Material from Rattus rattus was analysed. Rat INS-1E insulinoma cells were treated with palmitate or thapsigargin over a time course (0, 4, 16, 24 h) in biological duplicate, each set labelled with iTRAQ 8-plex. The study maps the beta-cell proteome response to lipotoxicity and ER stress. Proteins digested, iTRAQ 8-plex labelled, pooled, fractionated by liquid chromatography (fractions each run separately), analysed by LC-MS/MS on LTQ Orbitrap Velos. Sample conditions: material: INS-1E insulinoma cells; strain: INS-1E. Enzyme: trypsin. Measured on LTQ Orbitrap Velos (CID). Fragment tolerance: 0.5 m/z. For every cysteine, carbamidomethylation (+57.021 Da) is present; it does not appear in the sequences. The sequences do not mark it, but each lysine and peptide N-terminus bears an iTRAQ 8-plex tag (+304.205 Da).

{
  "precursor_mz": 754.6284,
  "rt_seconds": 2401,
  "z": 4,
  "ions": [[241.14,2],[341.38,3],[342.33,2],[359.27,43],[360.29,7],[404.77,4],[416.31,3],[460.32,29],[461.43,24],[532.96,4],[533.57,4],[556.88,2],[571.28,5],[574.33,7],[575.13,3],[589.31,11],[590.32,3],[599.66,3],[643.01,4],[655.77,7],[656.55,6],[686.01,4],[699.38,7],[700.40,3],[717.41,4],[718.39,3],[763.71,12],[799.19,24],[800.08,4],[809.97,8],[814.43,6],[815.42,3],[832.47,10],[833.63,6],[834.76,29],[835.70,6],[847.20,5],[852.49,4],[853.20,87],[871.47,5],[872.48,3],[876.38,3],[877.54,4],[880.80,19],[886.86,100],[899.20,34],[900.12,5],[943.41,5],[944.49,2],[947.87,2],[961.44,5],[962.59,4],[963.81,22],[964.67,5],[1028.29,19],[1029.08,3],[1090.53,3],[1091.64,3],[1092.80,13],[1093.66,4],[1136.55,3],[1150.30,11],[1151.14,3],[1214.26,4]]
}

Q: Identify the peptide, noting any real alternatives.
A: AKLPEYSQAAEEEEDQETPSR (prob. 99%)

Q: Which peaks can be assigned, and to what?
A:
| m/z | ion |
|---|---|
| 853.20 | y_15++ |
| 359.27 | y_3 |
| 899.20 | b_11++ |
| 834.76 | b_10++ |
| 460.32 | y_4 |
| 799.19 | b_9++ |
| 963.81 | b_12++ |
| 1028.29 | b_13++ |
| 880.80 | y_20+++ |
| 1092.80 | b_14++ |
| 763.71 | b_8++ |
| 1150.30 | b_15++ |
| 589.31 | y_5 |
| 832.47 | y_7 |
| 809.97 | y_14++ |
| 360.29 | y_3 isotope |
| 814.43 | y_7-H2O |
| 833.63 | y_7 isotope |
| 961.44 | y_8 |
| 717.41 | y_6 |
| 1214.26 | b_16++ |
| 962.59 | y_8 isotope |
| 1090.53 | y_9 |
| 590.32 | y_5 isotope |

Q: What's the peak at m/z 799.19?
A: m/z 799.19 is identified as b_9++, representing the first 9 residues (AKLPEYSQA), charge 2+.